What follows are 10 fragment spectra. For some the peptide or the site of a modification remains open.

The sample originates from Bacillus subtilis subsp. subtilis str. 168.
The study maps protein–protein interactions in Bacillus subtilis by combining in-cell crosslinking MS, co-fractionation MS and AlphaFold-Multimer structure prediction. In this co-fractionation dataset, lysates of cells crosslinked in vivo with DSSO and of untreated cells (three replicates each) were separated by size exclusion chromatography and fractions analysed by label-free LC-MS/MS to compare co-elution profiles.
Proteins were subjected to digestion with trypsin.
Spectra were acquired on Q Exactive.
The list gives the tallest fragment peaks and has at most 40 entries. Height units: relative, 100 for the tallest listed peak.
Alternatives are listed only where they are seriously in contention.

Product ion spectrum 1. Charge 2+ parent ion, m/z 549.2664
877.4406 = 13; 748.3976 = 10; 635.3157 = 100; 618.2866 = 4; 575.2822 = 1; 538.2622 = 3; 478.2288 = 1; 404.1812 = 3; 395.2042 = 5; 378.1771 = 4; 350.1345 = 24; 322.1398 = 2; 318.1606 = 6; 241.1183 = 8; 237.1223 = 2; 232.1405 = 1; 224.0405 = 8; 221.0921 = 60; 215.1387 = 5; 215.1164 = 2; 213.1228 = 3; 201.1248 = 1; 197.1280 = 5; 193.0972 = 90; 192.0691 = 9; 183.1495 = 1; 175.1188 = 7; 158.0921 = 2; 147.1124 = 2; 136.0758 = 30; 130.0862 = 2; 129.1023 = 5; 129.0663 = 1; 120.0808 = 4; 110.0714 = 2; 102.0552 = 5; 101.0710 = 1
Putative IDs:
1. GYEIPE[+14.0157]YGR	90%
Theoretical neutral mass: 1096.5189 Da
Precursor error: -0.6 ppm
Backbone bonds with an ion: 7 of 8
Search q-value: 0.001
Assigned peaks:
mz,ion
175.1188,y1
232.1405,y2
395.2042,y3
538.2622,y4
635.3157,y5
318.1606,y5²⁺
748.3976,y6
877.4406,y7
221.0921,b2
350.1345,b3
158.0921,y1-NH3
215.1164,y2-NH3
378.1771,y3-NH3
618.2866,y5-NH3
193.0972,a2
322.1398,a3
213.1228,int(PE[+14.0157]-CO)
241.1183,int(PE[+14.0157])
404.1812,int(PE[+14.0157]Y)
102.0552,imm(E)
136.0758,imm(Y)

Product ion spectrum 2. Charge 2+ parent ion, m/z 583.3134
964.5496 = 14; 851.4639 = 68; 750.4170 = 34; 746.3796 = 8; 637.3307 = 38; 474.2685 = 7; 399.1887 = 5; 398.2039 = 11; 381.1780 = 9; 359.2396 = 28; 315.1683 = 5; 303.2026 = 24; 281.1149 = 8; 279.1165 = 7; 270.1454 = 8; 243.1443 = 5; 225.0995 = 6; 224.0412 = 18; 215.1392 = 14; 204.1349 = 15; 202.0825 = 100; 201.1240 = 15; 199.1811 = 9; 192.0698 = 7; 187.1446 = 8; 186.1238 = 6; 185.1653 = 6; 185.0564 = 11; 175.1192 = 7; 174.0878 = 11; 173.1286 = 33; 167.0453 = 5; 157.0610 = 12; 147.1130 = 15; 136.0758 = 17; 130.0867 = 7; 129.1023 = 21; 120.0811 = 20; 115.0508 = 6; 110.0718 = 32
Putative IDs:
1. SNITIYD[+14.0157]VAR	50%
2. SNITIYDVAR[+14.0157]	25%
3. anything else	25%
Too few site-determining ions to place the modification firmly.
Assigned peaks, assuming the first:
mz,ion
175.1192,y1
474.2685,y4
637.3307,y5
750.4170,y6
851.4639,y7
964.5496,y8
202.0825,b2
315.1683,b3
185.0564,b2-NH3
398.2039,b4-H2O
399.1887,b4-NH3
174.0878,a2
187.1446,int(IT-CO)
215.1392,int(IT)
136.0758,imm(Y)

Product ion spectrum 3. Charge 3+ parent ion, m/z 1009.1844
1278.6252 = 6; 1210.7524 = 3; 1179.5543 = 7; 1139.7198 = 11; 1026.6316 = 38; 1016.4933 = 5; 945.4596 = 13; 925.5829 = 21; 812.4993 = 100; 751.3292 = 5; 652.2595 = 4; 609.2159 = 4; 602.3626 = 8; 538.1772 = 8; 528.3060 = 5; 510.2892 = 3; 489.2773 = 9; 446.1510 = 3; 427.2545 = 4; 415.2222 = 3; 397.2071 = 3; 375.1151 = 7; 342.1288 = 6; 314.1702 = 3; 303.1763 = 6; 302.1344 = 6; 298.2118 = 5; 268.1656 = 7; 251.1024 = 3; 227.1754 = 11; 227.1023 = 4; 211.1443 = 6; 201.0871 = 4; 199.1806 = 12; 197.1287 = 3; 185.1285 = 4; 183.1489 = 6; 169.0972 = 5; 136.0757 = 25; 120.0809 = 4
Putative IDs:
1. IIAETPEDFYVYSGDDALTLPILSVGGR[+14.0157]	85%
2. anything else	15%
Theoretical neutral mass: 3024.5332 Da
Precursor error: -0.6 ppm
Backbone bonds with an ion: 15 of 27
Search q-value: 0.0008
Assigned peaks:
mz,ion
303.1763,y3
489.2773,y5
602.3626,y6
812.4993,y8
925.5829,y9
1026.6316,y10
1139.7198,y11
1210.7524,y12
227.1754,b2
298.2118,b3
427.2545,b4
528.3060,b5
1016.4933,b9
1179.5543,b10
1278.6252,b11
510.2892,b5-H2O
199.1806,a2
183.1489,int(LP-CO)
185.1285,int(IA)
201.0871,int(AE)
211.1443,int(LP)
227.1023,int(PE)
251.1024,int(YS)
302.1344,int(AET)
314.1702,int(IAE)
342.1288,int(PED)
375.1151,int(SGDD)
415.2222,int(IAET)
652.2595,int(PEDFY)
751.3292,int(PEDFYV)
120.0809,imm(F)
136.0757,imm(Y)

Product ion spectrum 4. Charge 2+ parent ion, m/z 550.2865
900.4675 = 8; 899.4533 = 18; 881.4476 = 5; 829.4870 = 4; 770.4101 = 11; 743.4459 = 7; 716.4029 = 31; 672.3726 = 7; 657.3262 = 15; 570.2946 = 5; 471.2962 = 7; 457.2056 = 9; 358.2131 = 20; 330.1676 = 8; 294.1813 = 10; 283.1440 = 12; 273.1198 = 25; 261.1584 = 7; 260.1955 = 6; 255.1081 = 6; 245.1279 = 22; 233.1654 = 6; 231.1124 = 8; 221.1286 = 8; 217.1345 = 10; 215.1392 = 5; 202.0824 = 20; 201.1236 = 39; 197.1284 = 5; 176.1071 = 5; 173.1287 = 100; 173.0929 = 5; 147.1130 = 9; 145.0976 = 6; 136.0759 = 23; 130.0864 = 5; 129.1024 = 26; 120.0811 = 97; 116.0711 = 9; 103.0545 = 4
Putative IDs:
1. SLELGE[+14.0157]YFK	85%
2. anything else	15%
Theoretical neutral mass: 1098.5597 Da
Precursor error: -1.2 ppm
Backbone bonds with an ion: 5 of 8
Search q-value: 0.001
Assigned peaks:
mz,ion
147.1130,y1
294.1813,y2
657.3262,y5
770.4101,y6
899.4533,y7
201.1236,b2
330.1676,b3
129.1024,y1-H2O
130.0864,y1-NH3
881.4476,y7-H2O
173.1287,a2
120.0811,imm(F)
136.0759,imm(Y)

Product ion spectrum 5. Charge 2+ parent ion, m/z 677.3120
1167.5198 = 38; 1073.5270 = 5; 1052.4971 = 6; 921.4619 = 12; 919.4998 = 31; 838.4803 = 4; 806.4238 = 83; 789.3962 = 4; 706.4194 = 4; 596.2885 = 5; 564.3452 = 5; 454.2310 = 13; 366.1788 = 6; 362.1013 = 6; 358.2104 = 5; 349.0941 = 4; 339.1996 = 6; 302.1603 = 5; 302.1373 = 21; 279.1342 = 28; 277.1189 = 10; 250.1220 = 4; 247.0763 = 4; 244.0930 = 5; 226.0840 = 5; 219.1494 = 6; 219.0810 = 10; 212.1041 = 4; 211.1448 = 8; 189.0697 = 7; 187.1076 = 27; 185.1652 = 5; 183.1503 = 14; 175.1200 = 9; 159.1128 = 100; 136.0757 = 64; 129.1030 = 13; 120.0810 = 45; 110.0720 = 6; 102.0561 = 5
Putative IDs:
1. SVDMDPIFME[+14.0157]R	85%
2. anything else	15%
Theoretical neutral mass: 1352.6105 Da
Precursor error: -0.7 ppm
Backbone bonds with an ion: 6 of 10
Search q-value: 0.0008
Assigned peaks:
mz,ion
175.1200,y1
596.2885,y4
806.4238,y6
921.4619,y7
1052.4971,y8
1167.5198,y9
187.1076,b2
302.1373,b3
789.3962,y6-NH3
159.1128,a2
183.1503,int(PI-CO)
211.1448,int(PI)
219.0810,int(DM-CO)
247.0763,int(DM)
362.1013,int(DMD)
120.0810,imm(F)

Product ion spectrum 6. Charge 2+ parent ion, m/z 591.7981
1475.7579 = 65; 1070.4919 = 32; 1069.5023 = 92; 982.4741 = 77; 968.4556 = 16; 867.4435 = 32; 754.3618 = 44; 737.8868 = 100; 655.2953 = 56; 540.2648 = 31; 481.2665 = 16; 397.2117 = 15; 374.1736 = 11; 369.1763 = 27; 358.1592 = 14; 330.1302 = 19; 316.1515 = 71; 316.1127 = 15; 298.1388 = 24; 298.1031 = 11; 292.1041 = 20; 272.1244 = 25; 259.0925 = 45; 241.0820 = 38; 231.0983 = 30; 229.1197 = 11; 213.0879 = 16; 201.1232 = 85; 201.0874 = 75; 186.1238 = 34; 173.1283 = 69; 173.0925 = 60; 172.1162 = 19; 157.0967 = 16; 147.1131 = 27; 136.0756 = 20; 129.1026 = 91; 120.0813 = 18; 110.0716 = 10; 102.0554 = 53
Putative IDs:
1. ISDLVDE[+14.0157]SYK	85%
2. anything else	15%
Theoretical neutral mass: 1181.5816 Da
Precursor error: +0.1 ppm
Backbone bonds with an ion: 8 of 9
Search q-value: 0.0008
Assigned peaks:
mz,ion
147.1131,y1
397.2117,y3
540.2648,y4
655.2953,y5
754.3618,y6
867.4435,y7
982.4741,y8
1069.5023,y9
201.1232,b2
316.1515,b3
129.1026,y1-H2O
369.1763,y6-NH3²⁺
298.1388,b3-H2O
173.1283,a2
213.0879,int(E[+14.0157]S-H2O)
229.1197,int(DL)
231.0983,int(E[+14.0157]S)
241.0820,int(DE[+14.0157]-H2O)
259.0925,int(DE[+14.0157])
358.1592,int(VDE[+14.0157])
136.0756,imm(Y)

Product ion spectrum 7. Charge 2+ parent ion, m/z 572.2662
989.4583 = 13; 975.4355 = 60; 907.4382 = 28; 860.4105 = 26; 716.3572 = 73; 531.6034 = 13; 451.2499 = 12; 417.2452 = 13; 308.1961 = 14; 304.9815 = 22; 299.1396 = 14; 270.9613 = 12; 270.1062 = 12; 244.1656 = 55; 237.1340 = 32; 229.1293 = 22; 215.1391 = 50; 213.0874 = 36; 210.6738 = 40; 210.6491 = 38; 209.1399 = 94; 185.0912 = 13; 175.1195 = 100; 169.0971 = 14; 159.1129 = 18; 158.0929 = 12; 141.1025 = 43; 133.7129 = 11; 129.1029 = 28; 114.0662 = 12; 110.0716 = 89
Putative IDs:
1. APDGSPSDVE[+14.0157]R	85%
2. anything else	15%
Theoretical neutral mass: 1142.5204 Da
Precursor error: -2.2 ppm
Backbone bonds with an ion: 5 of 10
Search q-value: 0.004
Assigned peaks:
mz,ion
175.1195,y1
417.2452,y3
716.3572,y6
860.4105,y8
975.4355,y9
169.0971,b2
158.0929,y1-NH3
141.1025,a2
270.1062,int(PDG)

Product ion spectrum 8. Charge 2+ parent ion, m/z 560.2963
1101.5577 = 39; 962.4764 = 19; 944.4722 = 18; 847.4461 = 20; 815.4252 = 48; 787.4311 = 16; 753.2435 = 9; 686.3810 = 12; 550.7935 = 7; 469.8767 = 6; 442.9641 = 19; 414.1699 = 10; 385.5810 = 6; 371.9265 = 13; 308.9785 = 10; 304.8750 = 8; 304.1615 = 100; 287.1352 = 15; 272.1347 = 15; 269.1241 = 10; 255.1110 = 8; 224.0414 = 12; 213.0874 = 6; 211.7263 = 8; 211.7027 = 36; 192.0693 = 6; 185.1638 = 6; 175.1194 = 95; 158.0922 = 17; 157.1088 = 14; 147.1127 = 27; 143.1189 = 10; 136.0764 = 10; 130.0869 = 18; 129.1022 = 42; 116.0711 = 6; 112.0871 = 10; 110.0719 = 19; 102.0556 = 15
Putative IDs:
1. RDLSTLEER at M+1	99%
Theoretical neutral mass: 1117.5728 Da
Backbone bonds with an ion: 5 of 8
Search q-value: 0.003
Assigned peaks:
mz,ion
175.1194,y1
304.1615,y2
847.4461,y7
962.4764,y8
272.1347,b2
686.3810,b6
815.4252,b7
944.4722,b8
157.1088,y1-H2O
158.0922,y1-NH3
287.1352,y2-NH3
255.1110,b2-NH3
787.4311,a7
550.7935,precursor-H2O²⁺
102.0556,imm(E)
112.0871,imm(R-NH3)

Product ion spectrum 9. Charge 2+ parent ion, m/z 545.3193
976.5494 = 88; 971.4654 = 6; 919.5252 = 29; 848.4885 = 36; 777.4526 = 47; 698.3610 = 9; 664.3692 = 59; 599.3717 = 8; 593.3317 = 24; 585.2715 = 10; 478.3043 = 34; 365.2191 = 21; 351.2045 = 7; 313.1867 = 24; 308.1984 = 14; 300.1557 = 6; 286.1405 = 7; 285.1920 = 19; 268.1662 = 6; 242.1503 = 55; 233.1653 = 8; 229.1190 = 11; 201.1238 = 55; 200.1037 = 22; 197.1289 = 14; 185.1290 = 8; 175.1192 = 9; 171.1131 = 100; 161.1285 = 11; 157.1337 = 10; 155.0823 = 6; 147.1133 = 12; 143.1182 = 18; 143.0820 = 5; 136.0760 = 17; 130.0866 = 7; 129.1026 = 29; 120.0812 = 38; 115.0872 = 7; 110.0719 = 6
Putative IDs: not identified

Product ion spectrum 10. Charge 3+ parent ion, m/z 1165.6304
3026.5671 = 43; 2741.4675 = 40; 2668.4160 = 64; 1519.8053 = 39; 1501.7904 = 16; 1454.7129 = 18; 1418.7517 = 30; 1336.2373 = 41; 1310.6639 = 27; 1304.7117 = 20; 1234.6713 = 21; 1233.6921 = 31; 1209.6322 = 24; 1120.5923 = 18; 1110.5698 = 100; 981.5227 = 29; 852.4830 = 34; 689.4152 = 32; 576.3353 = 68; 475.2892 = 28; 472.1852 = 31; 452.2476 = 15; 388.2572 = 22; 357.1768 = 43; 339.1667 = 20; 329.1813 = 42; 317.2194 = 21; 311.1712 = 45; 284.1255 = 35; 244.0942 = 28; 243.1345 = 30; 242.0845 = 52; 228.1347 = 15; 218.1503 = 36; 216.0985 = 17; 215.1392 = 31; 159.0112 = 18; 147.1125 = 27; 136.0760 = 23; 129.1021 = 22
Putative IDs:
1. LEKWLPVDMYIGGAEHAVLHLLYARFWHK at M+2	60%
2. anything else	40%
Assigned peaks:
mz,ion
147.1125,y1
1120.5923,y8
1233.6921,y9
243.1345,b2
981.5227,b8
129.1021,y1-H2O
1234.6713,b22-H2O²⁺
215.1392,a2
136.0760,imm(Y)